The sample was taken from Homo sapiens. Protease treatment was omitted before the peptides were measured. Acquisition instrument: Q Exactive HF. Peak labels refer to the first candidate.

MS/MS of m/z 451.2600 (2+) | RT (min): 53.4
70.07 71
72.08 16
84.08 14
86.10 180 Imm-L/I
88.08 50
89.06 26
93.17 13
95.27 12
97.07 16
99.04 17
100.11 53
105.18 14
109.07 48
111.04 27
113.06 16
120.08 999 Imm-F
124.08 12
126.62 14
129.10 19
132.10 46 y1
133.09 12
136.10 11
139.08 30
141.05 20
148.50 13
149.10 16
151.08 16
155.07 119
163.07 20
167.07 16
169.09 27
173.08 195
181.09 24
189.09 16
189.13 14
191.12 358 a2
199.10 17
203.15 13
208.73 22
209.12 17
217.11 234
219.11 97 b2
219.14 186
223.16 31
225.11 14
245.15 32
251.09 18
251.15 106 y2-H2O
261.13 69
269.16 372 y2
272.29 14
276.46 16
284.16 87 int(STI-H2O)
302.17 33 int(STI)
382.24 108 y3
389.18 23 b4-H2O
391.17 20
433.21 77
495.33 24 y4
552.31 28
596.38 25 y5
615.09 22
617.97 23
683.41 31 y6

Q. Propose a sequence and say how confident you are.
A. FASTILHL
Conf.: 0.99

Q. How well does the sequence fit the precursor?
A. m/z calculated: 451.2607. Resulting error: -1.6 ppm.

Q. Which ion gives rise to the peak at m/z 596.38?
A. The ion at m/z 596.38 is y5, corresponding to the last 5 residues (TILHL), charge 1+.

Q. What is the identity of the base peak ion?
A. Ion Imm-F is the peak at m/z 120.08: the immonium ion of phenylalanine.

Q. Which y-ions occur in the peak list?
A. y1, y2, y3, y4, y5 and y6.